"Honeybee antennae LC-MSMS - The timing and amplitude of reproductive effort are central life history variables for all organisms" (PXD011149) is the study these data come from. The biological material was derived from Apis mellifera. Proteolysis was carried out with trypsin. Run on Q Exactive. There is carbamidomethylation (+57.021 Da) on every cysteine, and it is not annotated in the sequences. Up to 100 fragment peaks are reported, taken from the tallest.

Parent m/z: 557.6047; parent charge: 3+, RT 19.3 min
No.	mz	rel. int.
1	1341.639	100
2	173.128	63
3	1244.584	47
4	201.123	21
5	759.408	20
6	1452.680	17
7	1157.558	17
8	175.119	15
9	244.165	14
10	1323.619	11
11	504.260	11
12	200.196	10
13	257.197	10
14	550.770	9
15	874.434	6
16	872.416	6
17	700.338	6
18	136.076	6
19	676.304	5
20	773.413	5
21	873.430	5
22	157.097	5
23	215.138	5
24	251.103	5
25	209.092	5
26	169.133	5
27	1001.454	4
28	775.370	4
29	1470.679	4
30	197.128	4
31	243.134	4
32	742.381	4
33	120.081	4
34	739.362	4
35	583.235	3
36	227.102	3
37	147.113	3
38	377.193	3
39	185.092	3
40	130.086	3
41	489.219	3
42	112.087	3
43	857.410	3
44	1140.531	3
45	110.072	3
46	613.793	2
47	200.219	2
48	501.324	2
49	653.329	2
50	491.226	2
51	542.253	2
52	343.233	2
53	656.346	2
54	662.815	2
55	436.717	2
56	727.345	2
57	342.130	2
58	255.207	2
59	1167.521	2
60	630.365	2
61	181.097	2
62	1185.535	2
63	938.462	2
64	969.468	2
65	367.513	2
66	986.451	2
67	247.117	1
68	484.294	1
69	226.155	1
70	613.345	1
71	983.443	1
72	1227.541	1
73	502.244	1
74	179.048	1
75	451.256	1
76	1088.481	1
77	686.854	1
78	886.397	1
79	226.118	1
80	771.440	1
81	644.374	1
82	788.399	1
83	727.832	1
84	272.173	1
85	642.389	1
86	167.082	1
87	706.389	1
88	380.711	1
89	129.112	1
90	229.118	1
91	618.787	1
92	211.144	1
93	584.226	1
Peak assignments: {"175.12": "y1 +R", "501.32": "y4 +GIR", "630.37": "y5 +E", "759.41": "y6 +E", "874.43": "y7 +D", "502.24": "y8++ +E", "550.77": "y9++ +P", "1157.56": "y10 +G", "1244.58": "y11 +S", "1341.64": "y12 +P", "1470.68": "y13 +E", "201.12": "b2 +SL", "484.29": "y4-NH3", "613.35": "y5-NH3", "742.38": "y6-NH3", "857.41": "y7-NH3", "986.45": "y8-NH3", "542.25": "y9-NH3++", "1140.53": "y10-NH3", "613.79": "y11-H2O++", "1323.62": "y12-H2O", "662.82": "y12-NH3++", "1452.68": "y13-H2O", "173.13": "a2", "157.10": "internal-PS-CO", "167.08": "internal-PS-H2O", "185.09": "internal-PS", "209.09": "internal-EP-H2O", "215.14": "internal-LE-CO", "227.10": "internal-EP", "243.13": "internal-LE", "342.13": "internal-PED", "583.24": "internal-PSGPED", "112.09": "imm. R-NH3", "129.11": "imm. R"}
Best candidate: SLEPSGPEDEEGIRR
Certainty: 99%
Modifications: none; Error: +0.9 ppm; Intensity explained: 69%; Cleavages seen: 11 of 14; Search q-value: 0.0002; From protein: palmitoyl-protein hydrolase (409201, A0A7M7R705); Order not shown by the fragments: S1-L2, G12-R14